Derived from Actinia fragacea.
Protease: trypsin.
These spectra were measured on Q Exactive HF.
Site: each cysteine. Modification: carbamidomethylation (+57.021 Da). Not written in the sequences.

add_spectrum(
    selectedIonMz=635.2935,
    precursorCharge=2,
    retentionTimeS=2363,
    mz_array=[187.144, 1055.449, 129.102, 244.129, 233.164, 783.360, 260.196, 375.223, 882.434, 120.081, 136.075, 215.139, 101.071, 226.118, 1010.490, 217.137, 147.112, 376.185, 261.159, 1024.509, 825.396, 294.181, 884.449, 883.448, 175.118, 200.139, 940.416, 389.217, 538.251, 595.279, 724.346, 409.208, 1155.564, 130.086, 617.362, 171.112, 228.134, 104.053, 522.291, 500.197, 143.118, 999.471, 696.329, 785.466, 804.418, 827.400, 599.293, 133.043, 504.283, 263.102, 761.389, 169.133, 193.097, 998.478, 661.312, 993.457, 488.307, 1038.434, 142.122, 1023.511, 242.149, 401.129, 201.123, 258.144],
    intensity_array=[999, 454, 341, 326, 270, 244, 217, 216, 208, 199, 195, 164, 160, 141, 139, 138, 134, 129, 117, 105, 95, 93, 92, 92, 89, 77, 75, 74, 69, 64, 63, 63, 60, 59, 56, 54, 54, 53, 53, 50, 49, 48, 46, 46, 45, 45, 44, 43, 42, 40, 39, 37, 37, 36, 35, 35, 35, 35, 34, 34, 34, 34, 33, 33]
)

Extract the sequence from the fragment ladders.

The 2+ precursor ion, m/z 635.2935, has neutral mass 1268.572 Da.

We read the y series from the C-terminus, starting from water plus a proton (19.018):
y1 147.112: +128.094 = K
y2 294.181: +147.069 = F
y3 409.208: +115.027 = D
y4 538.251: +129.043 = E
y ion 724.346: +186.095 = a gap consistent with W, or S + V
y ion 825.396: +101.050 = T
y ion 940.416: +115.020 = D
y ion 1055.449: +115.033 = D
From the last y ion to the whole peptide (MH+): 214.13 = a gap consistent with L/I + T

What the steps support is <214.13>DDT<186.095>EDFK; they leave the rest open.

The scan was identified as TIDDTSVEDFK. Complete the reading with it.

TI accounts for the 214.13 gap (calc. 214.132).
SV accounts for the 186.095 gap (calc. 186.100).
Its calculated mass is 1268.577 Da, and the precursor gives 1268.572.

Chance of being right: 99%
Peak identities: Imm-F = 120.081, y(1)-H2O = 129.102, y(1)-NH3 = 130.086, y(1) = 147.112, a(2) = 187.144, b(2) = 215.139, y(2) = 294.181, y(3) = 409.208, y(4) = 538.251, y(6) = 724.346, y(7) = 825.396, y(8) = 940.416, y(9) = 1055.449
Likely also present: FIQVSTGAYER [z=2] - y(1) = 175.118, b(2) = 261.159, b(3) = 389.217, y(5) = 595.279, y(6) = 696.329, y(7) = 783.360, b(8) = 804.418, y(8) = 882.434, y(9) = 1010.490